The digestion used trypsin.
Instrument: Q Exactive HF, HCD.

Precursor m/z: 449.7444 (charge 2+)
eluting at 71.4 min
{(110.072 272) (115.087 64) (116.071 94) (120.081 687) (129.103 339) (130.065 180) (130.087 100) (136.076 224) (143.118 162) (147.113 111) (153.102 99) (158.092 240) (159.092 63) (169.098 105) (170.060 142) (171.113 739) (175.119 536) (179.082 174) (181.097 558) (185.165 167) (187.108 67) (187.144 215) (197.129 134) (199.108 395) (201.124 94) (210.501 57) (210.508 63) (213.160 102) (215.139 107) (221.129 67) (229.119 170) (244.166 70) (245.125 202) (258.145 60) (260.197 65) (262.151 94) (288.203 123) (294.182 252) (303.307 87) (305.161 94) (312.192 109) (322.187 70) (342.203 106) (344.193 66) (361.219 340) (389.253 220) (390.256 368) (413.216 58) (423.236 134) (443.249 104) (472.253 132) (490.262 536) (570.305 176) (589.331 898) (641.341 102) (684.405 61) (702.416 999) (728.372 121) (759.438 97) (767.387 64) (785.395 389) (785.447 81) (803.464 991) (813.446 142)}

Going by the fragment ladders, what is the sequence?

The precursor is at m/z 449.7444, its charge is 2+, and its neutral mass is 897.474 Da.

Reading the y ions from the C-terminus, with water plus a proton (19.018) as the start:
y1 175.119: +156.101 = R
y2 322.187: +147.068 = F
y3 423.236: +101.049 = T
y4 570.305: +147.069 = F
y5 641.341: +71.036 = A
y6 728.372: +87.031 = S
y7 785.395: +57.023 = G
Between the last y ion and the whole peptide (MH+): 113.09 = L/I

b ladder, read from the N-terminal end, beginning with a proton (1.007):
b2 171.113: +170.106 = maybe A + V, or G + L/I; order not shown
b3 258.145: +87.032 = S

The matching sequence is LGSAFTFR, which has a calculated mass of 897.471 Da. The masses do not tell L from I, so that choice is not read from the ladders.

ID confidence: 99%
Assignments: 120.081 is F immonium; 143.118 is a2; 153.102 is b2-H2O; 158.092 is y1-NH3; 171.113 is b2; 175.119 is y1; 258.145 is b3; 305.161 is y2-NH3; 322.187 is y2; 423.236 is y3; 570.305 is y4; 641.341 is y5; 728.372 is y6; 767.387 is y7-H2O; 785.395 is y7